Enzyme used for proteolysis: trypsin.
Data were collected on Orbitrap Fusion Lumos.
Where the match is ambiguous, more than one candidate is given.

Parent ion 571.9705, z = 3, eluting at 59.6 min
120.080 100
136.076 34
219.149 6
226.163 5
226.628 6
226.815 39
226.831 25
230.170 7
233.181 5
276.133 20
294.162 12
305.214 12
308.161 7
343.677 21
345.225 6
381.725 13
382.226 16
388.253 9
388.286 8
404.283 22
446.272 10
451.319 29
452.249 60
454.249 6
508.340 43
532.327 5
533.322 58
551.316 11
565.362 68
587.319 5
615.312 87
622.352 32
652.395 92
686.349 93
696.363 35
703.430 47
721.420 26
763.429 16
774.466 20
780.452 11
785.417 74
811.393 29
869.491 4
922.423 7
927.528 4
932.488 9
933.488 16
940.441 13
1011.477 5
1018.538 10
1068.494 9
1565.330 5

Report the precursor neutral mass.
M = (m/z − 1.00728) × 3 = 1712.890 Da.

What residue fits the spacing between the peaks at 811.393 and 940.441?
For a gap of 129.048, the match is glutamate (E), with residue mass 129.043.

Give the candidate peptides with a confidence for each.
[+304.2071]-VELGAEDYSTVAR 99%

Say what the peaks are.
y3 at 345.225, y4 at 446.272, y6 at 696.363, y7 at 811.393, y8 at 940.441, y9 at 1011.477, y10 at 1068.494, b1 at 404.283, b2 at 533.322, b4 at 703.430, b5 at 774.466, b7 at 1018.538, y8-H2O at 922.423, Y immonium at 136.076, intact tag at 305.214
Probable co-eluting peptide: [+304.2071]-M[+15.9949]YAVFQSGGK[+304.2071] (3+, m/z 571.32): y1 at 451.319, y2 at 508.340, y3 at 565.362, b2 at 615.312, y4 at 652.395, b3 at 686.349, y5 at 780.452, b4 at 785.417, b5 at 932.488